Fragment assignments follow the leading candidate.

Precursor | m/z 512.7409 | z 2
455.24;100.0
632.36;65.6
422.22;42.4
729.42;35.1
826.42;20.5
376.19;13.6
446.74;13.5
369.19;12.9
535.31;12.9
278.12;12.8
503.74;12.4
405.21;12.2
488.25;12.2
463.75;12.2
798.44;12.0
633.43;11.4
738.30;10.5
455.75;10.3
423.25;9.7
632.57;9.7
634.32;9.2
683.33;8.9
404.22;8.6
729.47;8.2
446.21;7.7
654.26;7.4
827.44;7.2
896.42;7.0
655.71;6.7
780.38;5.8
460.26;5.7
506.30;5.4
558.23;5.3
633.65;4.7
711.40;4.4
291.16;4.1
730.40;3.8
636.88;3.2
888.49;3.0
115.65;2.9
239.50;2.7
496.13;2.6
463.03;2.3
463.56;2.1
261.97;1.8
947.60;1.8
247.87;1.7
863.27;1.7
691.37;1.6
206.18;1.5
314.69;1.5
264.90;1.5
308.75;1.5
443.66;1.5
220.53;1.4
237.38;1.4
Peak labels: 632.36 [y6] | 422.22 [y4] | 729.42 [y7] | 535.31 [y5] | 503.74 [parent-H2O^2+] | 463.75 [parent-H3PO4^2+] | 798.44 [y8-H3PO4] | 404.22 [y4-H2O] | 896.42 [y8] | 780.38 [b8-H3PO4] | 711.40 [y7-H2O]
What it could be: {"QS(ph)PPISTSK": "99%"}
Error: +3.4 ppm
Cleavages seen: 5 of 8
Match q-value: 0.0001
Protein: Dual specificity protein kinase TTK (TTK, P33981)
Location: 435-443
Organism: Homo sapiens
Measured neutral mass: 1023.467 Da
Residues the ladder does not order: S6-K9

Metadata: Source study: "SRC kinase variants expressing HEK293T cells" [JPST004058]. The sample originates from Homo sapiens. The sample: strain: HEK293T; material: cell lysate; extract: TiO2 phosphopeptide enrichment; genotype: GFP only (control). Digested with trypsin.